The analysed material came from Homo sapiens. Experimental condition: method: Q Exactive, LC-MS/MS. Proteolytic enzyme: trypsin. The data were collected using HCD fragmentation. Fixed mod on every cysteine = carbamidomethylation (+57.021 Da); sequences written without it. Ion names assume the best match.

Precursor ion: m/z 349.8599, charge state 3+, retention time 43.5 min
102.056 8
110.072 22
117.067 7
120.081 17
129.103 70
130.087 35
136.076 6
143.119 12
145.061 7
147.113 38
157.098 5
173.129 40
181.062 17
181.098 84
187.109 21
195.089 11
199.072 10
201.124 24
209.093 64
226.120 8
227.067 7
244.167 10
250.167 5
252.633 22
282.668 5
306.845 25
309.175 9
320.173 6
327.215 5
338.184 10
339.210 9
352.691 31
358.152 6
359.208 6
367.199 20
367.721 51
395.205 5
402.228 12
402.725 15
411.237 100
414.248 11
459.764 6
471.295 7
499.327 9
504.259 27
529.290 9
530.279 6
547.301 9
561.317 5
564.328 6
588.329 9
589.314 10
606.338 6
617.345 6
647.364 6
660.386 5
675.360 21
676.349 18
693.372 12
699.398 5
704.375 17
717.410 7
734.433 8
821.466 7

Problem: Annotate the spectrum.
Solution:
  147.113 y(1) +K
  564.328 y(4) +RFN
  282.668 y(4)^2+
  339.210 y(5)^2+ +L
  734.433 y(6) +G
  367.721 y(6)^2+
  821.466 y(7) +S
  411.237 y(7)^2+
  459.764 y(8)^2+ +P
  306.845 y(8)^3+
  129.103 y(1)-H2O
  130.087 y(1)-NH3
  547.301 y(4)-NH3
  660.386 y(5)-NH3
  717.410 y(6)-NH3
  359.208 y(6)-NH3^2+
  402.228 y(7)-H2O^2+
  402.725 y(7)-NH3^2+
  209.093 b(2)-H2O
  102.056 a(1)
  327.215 int GLR
  414.248 int SGLR
  120.081 imm(F)

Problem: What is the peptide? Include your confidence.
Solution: EPSGLRFNK (confident)